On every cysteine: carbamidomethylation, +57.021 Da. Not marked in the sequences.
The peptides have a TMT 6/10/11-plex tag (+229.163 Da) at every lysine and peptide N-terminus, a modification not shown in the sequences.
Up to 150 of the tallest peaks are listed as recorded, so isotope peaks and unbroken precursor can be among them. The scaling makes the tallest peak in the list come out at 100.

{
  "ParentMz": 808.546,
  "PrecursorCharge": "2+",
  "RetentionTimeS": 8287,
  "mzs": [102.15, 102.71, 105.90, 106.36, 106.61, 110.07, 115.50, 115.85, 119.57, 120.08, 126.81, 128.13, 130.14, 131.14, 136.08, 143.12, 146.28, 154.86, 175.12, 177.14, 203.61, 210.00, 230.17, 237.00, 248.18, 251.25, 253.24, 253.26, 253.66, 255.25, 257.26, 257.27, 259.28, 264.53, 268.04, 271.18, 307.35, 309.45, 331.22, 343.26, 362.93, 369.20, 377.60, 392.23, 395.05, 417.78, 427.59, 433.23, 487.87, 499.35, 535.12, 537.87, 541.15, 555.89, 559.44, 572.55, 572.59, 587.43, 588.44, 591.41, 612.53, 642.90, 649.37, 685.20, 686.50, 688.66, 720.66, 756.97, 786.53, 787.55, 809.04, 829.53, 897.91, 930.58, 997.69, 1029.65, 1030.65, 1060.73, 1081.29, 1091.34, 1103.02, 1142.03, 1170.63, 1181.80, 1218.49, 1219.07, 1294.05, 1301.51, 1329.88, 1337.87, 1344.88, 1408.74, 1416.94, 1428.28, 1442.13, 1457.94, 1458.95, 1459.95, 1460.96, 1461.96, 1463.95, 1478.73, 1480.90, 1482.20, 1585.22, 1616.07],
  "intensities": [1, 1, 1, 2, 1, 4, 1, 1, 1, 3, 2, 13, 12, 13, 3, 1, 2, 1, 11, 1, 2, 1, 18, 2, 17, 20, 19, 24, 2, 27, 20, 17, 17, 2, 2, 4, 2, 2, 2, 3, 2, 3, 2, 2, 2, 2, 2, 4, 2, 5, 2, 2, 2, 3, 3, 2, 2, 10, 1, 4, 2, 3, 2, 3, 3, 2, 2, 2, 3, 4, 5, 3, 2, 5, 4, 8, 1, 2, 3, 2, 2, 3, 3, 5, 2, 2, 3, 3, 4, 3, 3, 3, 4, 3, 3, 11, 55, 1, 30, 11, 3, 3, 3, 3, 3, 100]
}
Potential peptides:
- KVTPLLAFIR [90%]
PTMs: only the fixed ones; Chemical formula: C72[13C]8H136N16[15N]2O16; Bond coverage: 7 of 9; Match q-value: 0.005; From protein: NADH dehydrogenase [ubiquinone] 1 alpha subcomplex subunit 7 (MGAL_10B058438, A0A8B6FLR3); Protein positions: 31-40; Neutral mass: 1615.077 Da
Ion assignments: 120.08: imm(F), 128.13: reporter ion, 130.14: reporter ion, 131.14: reporter ion, 175.12: y1, 230.17: whole tag, 271.18: y2-NH3, 499.35: b5++, 555.89: b6++, 559.44: a1, 587.43: b1, 588.44: b1 13C, 591.41: b7++, 686.50: b2, 787.55: b3, 829.53: y7, 930.58: y8, 997.69: b5, 1029.65: y9, 1030.65: y9 13C, 1181.80: b7, 1616.07: precursor

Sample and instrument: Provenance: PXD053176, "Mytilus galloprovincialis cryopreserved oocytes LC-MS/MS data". Organism(s): Mytilus galloprovincialis. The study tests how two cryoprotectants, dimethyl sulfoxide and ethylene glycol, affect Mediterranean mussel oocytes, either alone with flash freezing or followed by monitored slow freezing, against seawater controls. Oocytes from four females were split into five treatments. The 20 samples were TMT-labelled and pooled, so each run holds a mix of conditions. Conditions of this sample: material: oocytes; multiplexed conditions: seawater control, DMSO 1.5 M, ethylene glycol 1.5 M, each cryoprotectant with flash freezing or monitored slow freezing; fraction: 8. Protein cleavage by trypsin. For these measurements the instrument was LTQ Orbitrap Elite.